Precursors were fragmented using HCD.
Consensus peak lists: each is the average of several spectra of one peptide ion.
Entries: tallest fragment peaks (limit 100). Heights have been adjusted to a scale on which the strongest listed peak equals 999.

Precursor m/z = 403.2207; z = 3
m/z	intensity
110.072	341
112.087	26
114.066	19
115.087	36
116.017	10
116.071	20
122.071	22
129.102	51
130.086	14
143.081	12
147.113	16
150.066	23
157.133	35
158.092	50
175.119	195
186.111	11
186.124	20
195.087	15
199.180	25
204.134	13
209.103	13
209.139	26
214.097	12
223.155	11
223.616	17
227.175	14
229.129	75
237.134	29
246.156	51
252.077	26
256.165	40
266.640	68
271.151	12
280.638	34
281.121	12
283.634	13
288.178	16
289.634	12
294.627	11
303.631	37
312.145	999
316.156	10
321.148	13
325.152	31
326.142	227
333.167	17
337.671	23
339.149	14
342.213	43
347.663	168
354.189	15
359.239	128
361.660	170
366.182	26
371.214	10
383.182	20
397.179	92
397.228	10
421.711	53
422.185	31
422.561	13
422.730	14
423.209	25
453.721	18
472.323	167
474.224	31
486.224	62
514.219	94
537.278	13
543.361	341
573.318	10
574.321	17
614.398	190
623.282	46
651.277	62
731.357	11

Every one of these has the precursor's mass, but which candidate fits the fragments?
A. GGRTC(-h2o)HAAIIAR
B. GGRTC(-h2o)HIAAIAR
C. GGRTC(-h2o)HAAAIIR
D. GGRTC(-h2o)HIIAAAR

Option A, GGRTC(-h2o)HAAIIAR. b and y ions matched: 7 for A, 5 for B, 5 for C and 4 for D.

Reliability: very strong
Peak annotations: 543.361 y5 | 110.072 imm(H) | 175.119 y1 | 614.398 y6 | 472.323 y4 | 359.239 y3 | 229.129 y2-NH3 | 246.156 y2 | 158.092 y1-NH3 | 342.213 y3-NH3 | 256.165 internal AAI | 112.087 imm(R-NH3) | 354.189 b4-H2O | 271.151 b3